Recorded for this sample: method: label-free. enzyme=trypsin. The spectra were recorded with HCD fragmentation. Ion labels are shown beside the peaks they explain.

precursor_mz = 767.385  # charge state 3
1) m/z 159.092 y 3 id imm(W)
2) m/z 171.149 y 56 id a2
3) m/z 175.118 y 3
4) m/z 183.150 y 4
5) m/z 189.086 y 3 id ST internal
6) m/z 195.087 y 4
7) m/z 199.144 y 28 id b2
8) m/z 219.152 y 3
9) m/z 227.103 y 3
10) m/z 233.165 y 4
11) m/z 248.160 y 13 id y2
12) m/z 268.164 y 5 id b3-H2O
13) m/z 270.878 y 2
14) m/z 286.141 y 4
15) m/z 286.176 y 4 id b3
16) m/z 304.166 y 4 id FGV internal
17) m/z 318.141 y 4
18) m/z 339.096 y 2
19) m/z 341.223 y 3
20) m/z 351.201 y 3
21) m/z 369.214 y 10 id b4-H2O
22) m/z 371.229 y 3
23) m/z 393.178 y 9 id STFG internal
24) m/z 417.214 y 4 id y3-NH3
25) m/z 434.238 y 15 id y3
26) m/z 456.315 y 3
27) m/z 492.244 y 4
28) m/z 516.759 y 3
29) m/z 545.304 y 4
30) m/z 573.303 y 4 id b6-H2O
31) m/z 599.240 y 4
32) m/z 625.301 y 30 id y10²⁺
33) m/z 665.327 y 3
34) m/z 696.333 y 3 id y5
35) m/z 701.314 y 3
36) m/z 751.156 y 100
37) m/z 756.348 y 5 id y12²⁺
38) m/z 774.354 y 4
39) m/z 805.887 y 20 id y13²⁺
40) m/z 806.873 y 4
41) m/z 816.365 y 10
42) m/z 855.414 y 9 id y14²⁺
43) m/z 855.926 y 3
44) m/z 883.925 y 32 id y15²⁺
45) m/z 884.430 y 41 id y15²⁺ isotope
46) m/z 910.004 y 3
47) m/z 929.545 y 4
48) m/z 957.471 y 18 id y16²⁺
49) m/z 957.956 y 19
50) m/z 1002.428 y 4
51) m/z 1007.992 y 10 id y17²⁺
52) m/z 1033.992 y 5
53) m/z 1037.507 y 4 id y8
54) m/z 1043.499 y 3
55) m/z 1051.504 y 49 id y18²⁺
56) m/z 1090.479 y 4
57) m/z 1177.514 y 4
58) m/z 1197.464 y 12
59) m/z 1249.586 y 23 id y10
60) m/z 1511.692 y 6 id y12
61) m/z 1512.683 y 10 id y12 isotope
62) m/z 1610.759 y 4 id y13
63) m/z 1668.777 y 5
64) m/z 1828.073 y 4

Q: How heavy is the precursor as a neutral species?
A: (m/z − 1.00728) × 3 = 2299.133 Da.

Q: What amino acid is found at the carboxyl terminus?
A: That is lysine (K).

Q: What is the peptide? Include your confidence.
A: VVSTFGVVFDPDRGQFDWTK (99%)

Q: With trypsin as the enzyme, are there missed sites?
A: Missed sites: 1, after R13.

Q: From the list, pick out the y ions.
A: y2, y3, y5, y8, y10, y12, y13, y14, y15, y16, y17 and y18.